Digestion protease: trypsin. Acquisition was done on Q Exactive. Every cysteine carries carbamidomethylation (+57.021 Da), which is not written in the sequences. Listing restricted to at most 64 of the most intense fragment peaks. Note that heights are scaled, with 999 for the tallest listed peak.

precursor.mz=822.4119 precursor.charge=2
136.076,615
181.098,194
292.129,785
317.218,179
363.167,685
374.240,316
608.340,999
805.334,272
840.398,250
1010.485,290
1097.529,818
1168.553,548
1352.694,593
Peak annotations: 840.40 (y(7)); 1010.49 (y(9) +GI); 1097.53 (y(10) +S); 1168.55 (y(11) +A); 1352.69 (y(13) +AL); 292.13 (b(2) +YQ); 363.17 (b(3) +A); 136.08 (Imm-Y)
Ranked matches:
#1 YQALASGIAQHAEER: 90%
Mods: none | Chemical formula: C70H110N22O24 | Monoisotopic mass: 1642.8063 Da | Bond coverage: 6 of 14 | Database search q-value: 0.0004 | Order not shown by the fragments: Y1-Q2, G7-I8, A9-R15